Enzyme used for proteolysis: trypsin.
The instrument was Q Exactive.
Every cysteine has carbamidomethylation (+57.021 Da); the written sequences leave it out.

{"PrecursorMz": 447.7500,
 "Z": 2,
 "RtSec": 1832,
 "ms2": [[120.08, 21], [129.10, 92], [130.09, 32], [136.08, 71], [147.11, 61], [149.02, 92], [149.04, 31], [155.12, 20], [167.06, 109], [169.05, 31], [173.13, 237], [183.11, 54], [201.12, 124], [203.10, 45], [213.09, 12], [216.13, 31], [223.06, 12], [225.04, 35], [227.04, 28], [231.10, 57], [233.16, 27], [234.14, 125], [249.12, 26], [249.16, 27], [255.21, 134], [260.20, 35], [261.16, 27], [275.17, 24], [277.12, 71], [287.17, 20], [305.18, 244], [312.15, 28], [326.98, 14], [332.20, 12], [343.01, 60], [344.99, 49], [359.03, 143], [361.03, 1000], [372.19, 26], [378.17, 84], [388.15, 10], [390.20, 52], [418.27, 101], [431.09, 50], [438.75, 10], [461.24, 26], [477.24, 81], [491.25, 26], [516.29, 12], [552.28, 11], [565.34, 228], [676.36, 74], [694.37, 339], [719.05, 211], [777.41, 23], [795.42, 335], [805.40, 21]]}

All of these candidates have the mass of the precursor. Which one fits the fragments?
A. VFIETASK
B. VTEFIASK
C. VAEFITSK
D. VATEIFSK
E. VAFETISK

Select B (VTEFIASK). Matched b and y ions: 4 for A, 9 for B, 3 for C, 3 for D and 3 for E.

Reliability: firm, 99%
Fragment matches: 147.11 = y1, 234.14 = y2, 305.18 = y3, 418.27 = y4, 565.34 = y5, 694.37 = y6, 795.42 = y7, 201.12 = b2, 477.24 = b4, 129.10 = y1-H2O, 130.09 = y1-NH3, 216.13 = y2-H2O, 287.17 = y3-H2O, 676.36 = y6-H2O, 777.41 = y7-H2O, 183.11 = b2-H2O, 312.15 = b3-H2O, 173.13 = a2, 438.75 = prec-H2O 2+, 203.10 = internal TE-CO, 213.09 = internal TE-H2O, 231.10 = internal TE, 233.16 = internal FI-CO, 249.12 = internal EF-CO, 261.16 = internal FI, 277.12 = internal EF, 332.20 = internal FIA, 372.19 = internal EFI-H2O, 378.17 = internal TEF, 390.20 = internal EFI, 461.24 = internal EFIA, 491.25 = internal TEFI